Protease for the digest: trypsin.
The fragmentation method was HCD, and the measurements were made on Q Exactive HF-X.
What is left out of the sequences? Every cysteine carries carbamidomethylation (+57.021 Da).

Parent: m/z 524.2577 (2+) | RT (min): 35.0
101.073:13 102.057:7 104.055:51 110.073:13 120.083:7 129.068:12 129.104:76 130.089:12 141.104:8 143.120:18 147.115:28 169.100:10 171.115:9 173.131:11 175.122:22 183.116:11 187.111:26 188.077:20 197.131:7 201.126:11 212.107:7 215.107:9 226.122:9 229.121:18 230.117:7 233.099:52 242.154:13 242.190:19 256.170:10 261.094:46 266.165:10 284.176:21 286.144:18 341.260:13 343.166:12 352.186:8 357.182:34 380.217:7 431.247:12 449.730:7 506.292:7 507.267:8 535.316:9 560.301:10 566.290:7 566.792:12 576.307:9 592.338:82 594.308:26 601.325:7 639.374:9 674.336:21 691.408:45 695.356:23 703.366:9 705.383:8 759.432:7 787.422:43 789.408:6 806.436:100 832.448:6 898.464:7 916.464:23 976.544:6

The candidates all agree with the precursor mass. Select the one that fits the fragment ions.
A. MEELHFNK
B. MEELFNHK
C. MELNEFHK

C, i.e. MELNEFHK.

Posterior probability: 0.99
Peak annotations:
m/z 102.06: imm(E)
m/z 104.06: imm(M)
m/z 110.07: imm(H)
m/z 120.08: imm(F)
m/z 129.10: y1-H2O
m/z 130.09: y1-NH3
m/z 147.12: y1
m/z 233.10: a2
m/z 261.09: b2
m/z 266.17: y2-H2O
m/z 284.18: y2
m/z 357.18: int ELN
m/z 431.25: y3
m/z 449.73: y7-H2O(2+)
m/z 674.34: y5
m/z 787.42: y6
m/z 916.46: y7